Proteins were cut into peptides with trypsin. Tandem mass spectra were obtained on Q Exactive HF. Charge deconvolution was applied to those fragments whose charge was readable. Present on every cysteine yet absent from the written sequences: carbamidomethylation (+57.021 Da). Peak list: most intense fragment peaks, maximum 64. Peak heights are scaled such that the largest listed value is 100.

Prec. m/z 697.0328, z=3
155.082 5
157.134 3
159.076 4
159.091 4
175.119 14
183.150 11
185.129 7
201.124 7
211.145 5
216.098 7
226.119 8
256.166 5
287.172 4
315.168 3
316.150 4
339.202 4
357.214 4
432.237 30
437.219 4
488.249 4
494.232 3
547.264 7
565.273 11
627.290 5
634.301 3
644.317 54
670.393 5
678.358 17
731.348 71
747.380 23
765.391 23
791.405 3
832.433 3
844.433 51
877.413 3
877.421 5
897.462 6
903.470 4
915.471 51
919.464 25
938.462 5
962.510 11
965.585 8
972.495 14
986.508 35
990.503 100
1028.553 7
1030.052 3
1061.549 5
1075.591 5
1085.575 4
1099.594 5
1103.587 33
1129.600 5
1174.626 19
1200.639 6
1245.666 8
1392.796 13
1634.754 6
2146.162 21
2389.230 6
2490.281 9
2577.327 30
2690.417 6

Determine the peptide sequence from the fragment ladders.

The precursor at m/z 697.0328 with charge 3+ has a neutral mass of 2088.077 Da.

y series, read from the C-terminus, beginning at water plus a proton (19.018):
y1 175.119: +156.101 = R
y3 432.237: +257.118 = a gap, perhaps A + W, or E + K, or E + Q
y4 547.264: +115.027 = D
y5 644.317: +97.053 = P
y6 731.348: +87.031 = S
y7 844.433: +113.085 = L/I
y8 915.471: +71.038 = A
y9 986.508: +71.037 = A
y10 1099.594: +113.086 = L/I
Last y -> MH+ (whole peptide): 989.49 = a stretch that the mass alone does not identify

Take a proton (1.007) as the start and read the b series from the N-terminus:
b 437.219: +436.212 = a stretch that the mass alone does not identify
b 494.232: +57.013 = G
b 565.273: +71.041 = A
b 678.358: +113.085 = L/I
b 765.391: +87.033 = S
b 919.464: +154.073 = a gap, perhaps G + P
b 990.503: +71.039 = A
b 1103.587: +113.084 = L/I
b 1174.626: +71.039 = A
b 1245.666: +71.040 = A

These steps get as far as [gap 436.212]GALS[gap 154.073]ALAALSPD[gap 257.118]R, leaving the gaps open. L = Leu or Ile.

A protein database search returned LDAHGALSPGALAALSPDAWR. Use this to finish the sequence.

Gap 436.212 -> LDAH (436.207)
Gap 154.073 -> PG (154.074)
Gap 257.118 -> AW (257.116)
Its calculated mass is 2088.075 Da, and the precursor gives 2088.077.

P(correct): 99%
Assignments: 155.08 [int(PG)], 157.13 [int(AL-CO)], 159.09 [imm. W], 175.12 [y1], 185.13 [int(AL)], 201.12 [a2], 226.12 [int(PGA)], 256.17 [int(ALA)], 339.20 [int(PGAL)], 432.24 [y3], 437.22 [b4], 494.23 [b5], 547.26 [y4], 565.27 [b6], 627.29 [y5-NH3], 644.32 [y5], 678.36 [b7], 731.35 [y6], 747.38 [b8-H2O], 765.39 [b8], 844.43 [y7], 897.46 [y8-H2O], 915.47 [y8], 919.46 [b10], 962.51 [a11], 972.50 [b11-H2O], 986.51 [y9], 990.50 [b11], 1075.59 [a12], 1085.58 [b12-H2O], 1099.59 [y10], 1103.59 [b12], 1174.63 [b13], 1245.67 [b14]